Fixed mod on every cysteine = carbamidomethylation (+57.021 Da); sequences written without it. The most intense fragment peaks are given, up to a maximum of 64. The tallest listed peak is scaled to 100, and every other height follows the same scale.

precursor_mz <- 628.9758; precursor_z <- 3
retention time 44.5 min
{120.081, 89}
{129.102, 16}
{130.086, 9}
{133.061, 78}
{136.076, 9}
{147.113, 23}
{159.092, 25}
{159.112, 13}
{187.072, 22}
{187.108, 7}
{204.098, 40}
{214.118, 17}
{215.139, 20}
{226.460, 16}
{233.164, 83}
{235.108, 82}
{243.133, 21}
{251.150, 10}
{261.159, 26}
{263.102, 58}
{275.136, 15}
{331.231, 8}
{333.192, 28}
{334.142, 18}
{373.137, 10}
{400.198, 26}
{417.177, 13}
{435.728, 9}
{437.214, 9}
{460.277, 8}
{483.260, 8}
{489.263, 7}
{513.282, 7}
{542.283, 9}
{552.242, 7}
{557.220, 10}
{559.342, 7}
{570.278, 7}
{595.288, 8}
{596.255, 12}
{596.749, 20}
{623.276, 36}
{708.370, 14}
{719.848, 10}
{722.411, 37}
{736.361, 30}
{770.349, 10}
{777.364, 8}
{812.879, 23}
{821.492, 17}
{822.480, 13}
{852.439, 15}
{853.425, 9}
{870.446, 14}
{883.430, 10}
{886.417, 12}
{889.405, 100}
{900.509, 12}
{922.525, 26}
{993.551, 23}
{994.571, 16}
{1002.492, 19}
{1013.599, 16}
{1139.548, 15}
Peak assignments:
120.081 Imm-F
129.102 y_1-18
130.086 y_1-17
147.113 y_1
159.092 Imm-W
233.164 a_2
261.159 b_2
333.192 y_2
373.137 internal ADAD
437.214 internal ADIH
557.220 internal PTQDD
570.278 y_9^2
719.848 y_12^2
777.364 y_13^2
812.879 y_14^2
883.430 b_8
886.417 y_15^2
889.405 y_7
1002.492 y_8
1139.548 y_9
First choice: LFADADIHIPTQDDWK - very high, 99%
Modified residues: none; Share of listed intensity explained: 38%; Backbone bonds with an ion: 9 of 15; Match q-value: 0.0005; Precursor neutral mass: 1883.906 Da
Further peaks fit a co-eluting peptide: DFATVYVEAIK, charge 2, m/z 628.33; its peaks: b_2 263.102, y_3 331.231, b_3 334.142, y_4 460.277, y_5 559.342, y_6 722.411, y_8 922.525

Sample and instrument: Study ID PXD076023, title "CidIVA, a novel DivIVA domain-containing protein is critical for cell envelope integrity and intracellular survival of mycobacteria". Sample details: organism: Mycobacterium smegmatis; material: cell lysate immunoprecipitate; treatment: anti-FLAG pull-down; time: 12 h growth. Proteins were digested with trypsin. Instrument = orbitrap; fragmentation = HCD.